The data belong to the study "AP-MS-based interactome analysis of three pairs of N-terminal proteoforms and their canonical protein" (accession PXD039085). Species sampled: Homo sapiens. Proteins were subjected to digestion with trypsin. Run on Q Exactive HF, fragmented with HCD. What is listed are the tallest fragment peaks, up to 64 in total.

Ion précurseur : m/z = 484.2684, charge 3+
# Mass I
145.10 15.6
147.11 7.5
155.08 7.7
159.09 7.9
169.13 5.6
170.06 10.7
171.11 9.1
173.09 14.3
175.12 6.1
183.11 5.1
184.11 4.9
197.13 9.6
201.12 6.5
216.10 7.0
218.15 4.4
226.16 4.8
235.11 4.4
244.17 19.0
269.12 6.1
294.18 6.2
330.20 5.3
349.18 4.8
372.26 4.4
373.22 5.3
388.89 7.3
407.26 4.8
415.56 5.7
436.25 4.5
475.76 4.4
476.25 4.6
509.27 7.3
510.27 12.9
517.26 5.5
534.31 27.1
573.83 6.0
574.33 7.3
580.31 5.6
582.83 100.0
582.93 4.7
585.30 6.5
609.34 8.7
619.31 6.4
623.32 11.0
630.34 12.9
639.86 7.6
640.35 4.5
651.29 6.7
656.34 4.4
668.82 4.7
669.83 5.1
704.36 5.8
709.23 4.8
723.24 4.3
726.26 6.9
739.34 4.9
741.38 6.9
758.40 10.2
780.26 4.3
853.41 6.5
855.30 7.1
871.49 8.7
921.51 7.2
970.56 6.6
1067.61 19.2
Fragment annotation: {"582.83": "y10++", "534.31": "y9++", "1067.61": "y9+", "244.17": "y2+", "145.10": "a2+", "173.09": "b2+", "630.34": "y5+", "758.40": "y6+", "197.13": "internal PV", "871.49": "y7+", "155.08": "b2-H2O+", "639.86": "y11++", "147.11": "y1+", "388.89": "y10+++", "574.33": "y10-NH3++", "216.10": "internal TN", "741.38": "y6-NH3+", "970.56": "y8+", "294.18": "internal PPV", "269.12": "b3-H2O+", "573.83": "y10-H2O++", "580.31": "b6+", "169.13": "internal PV-CO", "226.16": "y2-H2O+", "407.26": "internal PPVI", "436.25": "y7++", "372.26": "y3+"}
Hits:
  ATNPPVIQEEKPK, 99%
Chemical formula: C64H107N17O21; Calculated monoisotopic mass: 1449.7827 Da; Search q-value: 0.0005; From protein: Protein disulfide-isomerase A3 (PDIA3, P30101); Residues: 484-496; Neutral mass: 1449.783 Da